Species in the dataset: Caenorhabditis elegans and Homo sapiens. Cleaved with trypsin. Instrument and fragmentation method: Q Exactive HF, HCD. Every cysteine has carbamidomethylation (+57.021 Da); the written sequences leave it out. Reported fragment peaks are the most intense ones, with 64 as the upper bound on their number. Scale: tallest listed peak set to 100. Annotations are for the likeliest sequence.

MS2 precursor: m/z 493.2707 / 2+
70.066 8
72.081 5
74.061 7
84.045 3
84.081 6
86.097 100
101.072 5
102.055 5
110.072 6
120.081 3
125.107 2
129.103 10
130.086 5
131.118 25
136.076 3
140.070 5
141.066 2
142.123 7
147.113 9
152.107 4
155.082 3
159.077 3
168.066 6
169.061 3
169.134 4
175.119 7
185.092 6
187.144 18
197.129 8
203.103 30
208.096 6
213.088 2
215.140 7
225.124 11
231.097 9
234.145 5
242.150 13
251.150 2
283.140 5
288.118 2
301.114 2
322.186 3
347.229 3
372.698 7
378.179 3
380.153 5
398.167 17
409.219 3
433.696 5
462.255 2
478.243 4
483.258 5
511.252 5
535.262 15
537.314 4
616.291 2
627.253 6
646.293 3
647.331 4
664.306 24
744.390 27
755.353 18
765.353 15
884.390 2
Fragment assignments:
mz,ion
70.066,imm. P
84.045,imm. Q-NH3
84.081,imm. K-NH3
86.097,imm. L/I
101.072,imm. Q
129.103,y1-H2O
130.086,y1-NH3
147.113,y1
225.124,b2-NH3
234.145,y2
242.150,b2
283.140,internal QPG
301.114,internal GQD
347.229,y3
372.698,y7^2+
398.167,internal PGQD
462.255,y4
511.252,internal PGQDI
647.331,y6
744.390,y7
Matches:
1) IQPGQDISK	confident
Modifications: none; Calculated mass: 984.5240 Da; Explained intensity: 45%; Bonds covered: 6 of 8; Protein: UDP-glucuronosyltransferase (ugt-22, Q9U3Q6); Residues: 81-89; Order not fixed by the main ion series: I1-Q2, G4-Q5